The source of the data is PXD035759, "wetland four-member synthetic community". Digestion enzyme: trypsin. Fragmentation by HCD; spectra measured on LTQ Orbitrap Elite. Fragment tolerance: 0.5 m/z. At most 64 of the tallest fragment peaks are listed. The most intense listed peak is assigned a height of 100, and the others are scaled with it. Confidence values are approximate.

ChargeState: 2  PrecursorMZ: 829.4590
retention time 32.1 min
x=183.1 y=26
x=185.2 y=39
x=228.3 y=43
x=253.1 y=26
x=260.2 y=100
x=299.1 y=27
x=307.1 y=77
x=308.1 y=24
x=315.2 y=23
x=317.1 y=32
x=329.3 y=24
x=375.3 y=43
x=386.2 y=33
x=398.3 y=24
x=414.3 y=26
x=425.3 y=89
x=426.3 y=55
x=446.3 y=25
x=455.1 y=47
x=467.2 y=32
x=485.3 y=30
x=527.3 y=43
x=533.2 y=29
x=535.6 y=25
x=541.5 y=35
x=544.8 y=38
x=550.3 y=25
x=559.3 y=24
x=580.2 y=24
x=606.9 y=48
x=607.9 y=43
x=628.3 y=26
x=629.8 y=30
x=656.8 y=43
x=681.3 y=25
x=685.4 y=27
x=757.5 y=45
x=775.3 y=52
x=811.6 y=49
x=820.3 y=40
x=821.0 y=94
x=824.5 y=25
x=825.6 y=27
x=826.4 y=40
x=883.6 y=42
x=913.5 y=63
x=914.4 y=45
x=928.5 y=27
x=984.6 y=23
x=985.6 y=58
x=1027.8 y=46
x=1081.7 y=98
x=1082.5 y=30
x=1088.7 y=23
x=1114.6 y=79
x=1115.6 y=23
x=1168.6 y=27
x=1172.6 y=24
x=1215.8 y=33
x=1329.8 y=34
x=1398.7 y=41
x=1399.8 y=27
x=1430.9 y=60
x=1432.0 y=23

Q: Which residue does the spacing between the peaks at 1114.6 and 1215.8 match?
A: The gap comes to 101.2. The residue that fits is threonine (T), residue mass 101.0.

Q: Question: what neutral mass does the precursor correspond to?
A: 1656.903 Da, which is the difference m/z − 1.00728 multiplied by 2.

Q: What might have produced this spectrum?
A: KVTNTSGSPINLADLK (confident, 99%)

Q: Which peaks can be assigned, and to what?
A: 228.3 [b2] | 260.2 [y2] | 329.3 [b3] | 375.3 [y3] | 425.3 [b4-H2O] | 446.3 [y4] | 527.3 [b5-NH3] | 550.3 [b11++] | 559.3 [y5] | 606.9 [b12++] | 757.5 [b8-H2O] | 775.3 [b8] | 820.3 [prec-H2O++] | 883.6 [y8] | 985.6 [b10] | 1027.8 [y10] | 1081.7 [b11-H2O] | 1082.5 [b11-H2O isotope] | 1114.6 [y11] | 1115.6 [y11 isotope] | 1215.8 [y12] | 1329.8 [y13] | 1398.7 [b14] | 1399.8 [b14 isotope] | 1430.9 [y14] | 1432.0 [y14 isotope]

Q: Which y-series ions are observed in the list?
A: y2, y3, y4, y5, y8, y10, y11, y12, y13 and y14.

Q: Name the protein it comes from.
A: Cellulosome anchoring protein cohesin region (Ccel_0728, B8I7V0, Ruminiclostridium cellulolyticum), residues 54 to 69.

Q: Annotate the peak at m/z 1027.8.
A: Identity of m/z 1027.8: y10 - the last 10 residues (GSPINLADLK), charge 1+.